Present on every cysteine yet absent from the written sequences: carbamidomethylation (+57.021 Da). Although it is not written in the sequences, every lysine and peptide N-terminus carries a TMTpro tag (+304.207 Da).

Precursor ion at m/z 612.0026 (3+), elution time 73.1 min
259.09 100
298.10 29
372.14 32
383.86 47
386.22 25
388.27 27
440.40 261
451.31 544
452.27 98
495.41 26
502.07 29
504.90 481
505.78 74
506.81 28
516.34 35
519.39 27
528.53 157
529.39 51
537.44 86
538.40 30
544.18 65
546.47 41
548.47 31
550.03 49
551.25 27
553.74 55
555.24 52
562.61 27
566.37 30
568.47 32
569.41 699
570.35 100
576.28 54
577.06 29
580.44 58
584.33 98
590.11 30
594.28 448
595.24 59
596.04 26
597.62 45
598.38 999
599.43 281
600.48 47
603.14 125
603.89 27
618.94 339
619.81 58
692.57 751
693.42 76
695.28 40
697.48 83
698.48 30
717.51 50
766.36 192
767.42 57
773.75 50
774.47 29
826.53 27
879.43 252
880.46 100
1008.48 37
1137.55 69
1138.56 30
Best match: TCEALEEVFK
Confidence in the match: very strong, 99%
Chemical formula: C69[13C]14H134N14[15N]4O25S
Explained intensity: 68%
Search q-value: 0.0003
Protein match: Protein phosphatase 1 regulatory subunit 37 (PPP1R37, O75864)
Taxon: Homo sapiens
Precursor neutral mass: 1832.986 Da
Marked peaks: 451.31: y1, 598.38: y2, 697.48: y3, 826.53: y4, 566.37: b2, 695.28: b3, 766.36: b4, 879.43: b5, 440.40: b5^2+, 1008.48: b6, 504.90: b6^2+, 1137.55: b7, 569.41: b7^2+, 618.94: b8^2+, 692.57: b9^2+, 452.27: y1 iso1, 599.43: y2 iso1, 698.48: y3 iso1, 767.42: b4 iso1, 880.46: b5 iso1, 1138.56: b7 iso1

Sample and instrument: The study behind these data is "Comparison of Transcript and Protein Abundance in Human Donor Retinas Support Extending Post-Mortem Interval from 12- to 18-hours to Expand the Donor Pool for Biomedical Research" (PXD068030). Taxon: Homo sapiens. Recorded for this sample: material: retina (macular punch inferior to fovea); mixed in multiplex: post-mortem interval 12 h and 18 h, 7 donors; fraction: high pH fraction 23% acetonitrile. enzyme=trypsin. Fragmentation: CID; instrument: Orbitrap Eclipse. Fragments were measured at unit resolution, so match them within 0.5 m/z.